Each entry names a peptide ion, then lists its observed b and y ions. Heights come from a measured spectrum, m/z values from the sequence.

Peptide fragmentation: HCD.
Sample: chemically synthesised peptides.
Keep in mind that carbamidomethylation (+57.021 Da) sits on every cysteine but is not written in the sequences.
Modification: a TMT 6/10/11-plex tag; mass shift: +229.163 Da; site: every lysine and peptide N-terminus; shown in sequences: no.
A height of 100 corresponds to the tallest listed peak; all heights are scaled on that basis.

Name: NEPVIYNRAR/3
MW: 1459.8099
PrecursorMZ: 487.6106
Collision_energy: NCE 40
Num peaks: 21
175.119 29 y1
201.632 1 y3(2+)
246.156 8 y2
258.654 2 y4(2+)
340.185 4 y5(2+)
344.213 21 b1
396.727 4 y6(2+)
402.257 2 y3
446.262 5 y7(2+)
473.256 100 b2
494.788 38 y8(2+)
516.300 4 y4
559.309 4 y9(2+)
570.308 20 b3
608.338 6 b8(2+)
669.377 38 b4
679.363 11 y5
782.461 8 b5
792.448 7 y6
891.516 3 y7
988.569 3 y8

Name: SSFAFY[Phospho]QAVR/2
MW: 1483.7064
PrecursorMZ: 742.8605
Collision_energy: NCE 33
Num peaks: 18
175.119 100 y1
274.187 19 y2
317.202 36 b1
345.224 9 y3
404.234 25 b2
473.283 7 y4
551.303 27 b3
622.340 35 b4
716.313 9 y5
769.408 44 b5
863.381 15 y6
934.418 22 y7
1012.438 14 b6
1081.487 14 y8
1140.496 13 b7
1168.519 19 y9
1211.534 22 b8
1310.602 22 b9

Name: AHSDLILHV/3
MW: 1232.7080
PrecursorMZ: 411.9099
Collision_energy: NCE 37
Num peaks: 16
118.086 2 y1
219.637 21 b2(2+)
255.145 33 y2
263.153 7 b3(2+)
301.207 33 b1
320.666 100 b4(2+)
368.229 4 y3
377.208 25 b5(2+)
433.750 2 b6(2+)
438.266 16 b2
481.313 1 y4
525.298 1 b3
594.397 1 y5
640.325 29 b4
753.409 17 b5
866.493 4 b6

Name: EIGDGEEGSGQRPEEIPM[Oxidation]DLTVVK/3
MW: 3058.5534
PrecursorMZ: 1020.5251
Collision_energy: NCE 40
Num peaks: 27
359.213 100 b1
376.276 85 y1
472.297 29 b2
475.344 55 y2
529.318 13 b3
574.413 29 y3
644.345 81 b4
675.460 21 y4
701.367 11 b5
722.847 9 b12(2+)
771.373 3 b13(2+)
788.544 27 y5
830.409 26 b6
835.895 12 b14(2+)
900.416 27 b15(2+)
903.571 8 y6
956.958 11 b16(2+)
959.452 19 b7
1005.484 3 b17(2+)
1016.473 10 b8
1103.505 8 b9
1136.516 3 b19(2+)
1160.527 7 b10
1243.581 3 b21(2+)
1288.585 10 b11
1444.687 2 b12
1799.824 3 b15

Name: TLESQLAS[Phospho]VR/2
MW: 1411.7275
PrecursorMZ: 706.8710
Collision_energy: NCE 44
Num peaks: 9
175.119 100 y1
274.187 37 y2
331.218 66 b1
444.302 44 b2
573.345 65 b3
660.377 39 b4
788.435 45 b5
901.519 12 b6
972.556 3 b7

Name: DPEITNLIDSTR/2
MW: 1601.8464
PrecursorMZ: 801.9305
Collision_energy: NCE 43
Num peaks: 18
175.119 49 y1
276.167 5 y2
345.197 100 b1
363.199 87 y3
442.250 6 b2
478.226 5 y4
571.292 38 b3
591.310 5 y5
684.377 17 b4
704.394 4 y6
785.424 10 b5
818.437 5 y7
899.467 23 b6
919.484 9 y8
1012.551 5 b7
1032.568 10 y9
1240.662 8 b9
1258.664 48 y11

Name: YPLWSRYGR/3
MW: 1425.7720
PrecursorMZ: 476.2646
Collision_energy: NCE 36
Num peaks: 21
175.119 24 y1
232.140 6 y2
276.156 2 y4(2+)
319.672 4 y5(2+)
393.234 100 b1
395.204 18 y3
412.712 5 y6(2+)
469.254 3 y7(2+)
490.286 13 b2
516.795 7 b6(2+)
517.780 79 y8(2+)
551.305 2 y4
598.327 1 b7(2+)
603.370 64 b3
626.837 8 b8(2+)
638.337 5 y5
789.450 4 b4
824.416 5 y6
876.482 2 b5
937.500 3 y7
1034.553 6 y8